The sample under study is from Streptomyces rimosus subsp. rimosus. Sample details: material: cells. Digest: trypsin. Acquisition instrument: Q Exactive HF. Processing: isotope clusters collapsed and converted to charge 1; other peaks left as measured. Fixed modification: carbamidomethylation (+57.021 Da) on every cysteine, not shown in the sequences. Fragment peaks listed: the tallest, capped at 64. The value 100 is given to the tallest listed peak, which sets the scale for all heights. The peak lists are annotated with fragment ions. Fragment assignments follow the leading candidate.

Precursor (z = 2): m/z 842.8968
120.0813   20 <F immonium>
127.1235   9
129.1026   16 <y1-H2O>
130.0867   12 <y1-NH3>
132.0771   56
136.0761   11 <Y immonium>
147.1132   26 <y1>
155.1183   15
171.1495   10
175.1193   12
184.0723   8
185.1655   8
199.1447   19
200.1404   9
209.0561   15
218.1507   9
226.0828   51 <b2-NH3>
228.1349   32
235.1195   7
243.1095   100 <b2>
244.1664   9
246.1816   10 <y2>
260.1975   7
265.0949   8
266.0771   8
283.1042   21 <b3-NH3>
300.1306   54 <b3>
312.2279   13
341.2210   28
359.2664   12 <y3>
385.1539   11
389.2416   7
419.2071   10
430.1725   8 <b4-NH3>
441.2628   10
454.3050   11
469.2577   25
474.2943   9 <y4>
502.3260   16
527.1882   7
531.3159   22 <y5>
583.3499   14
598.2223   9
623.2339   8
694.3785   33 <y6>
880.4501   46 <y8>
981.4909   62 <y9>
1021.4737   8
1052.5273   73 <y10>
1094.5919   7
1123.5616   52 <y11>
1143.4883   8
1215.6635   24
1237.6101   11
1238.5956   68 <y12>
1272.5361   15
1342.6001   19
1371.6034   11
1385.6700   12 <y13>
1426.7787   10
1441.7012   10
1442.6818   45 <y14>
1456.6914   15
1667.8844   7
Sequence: NQGFN(deam)AATGEYGDLVK, high
Error: +3.0 ppm
Bonds covered: 13 of 15
Observed mass: 1683.779 Da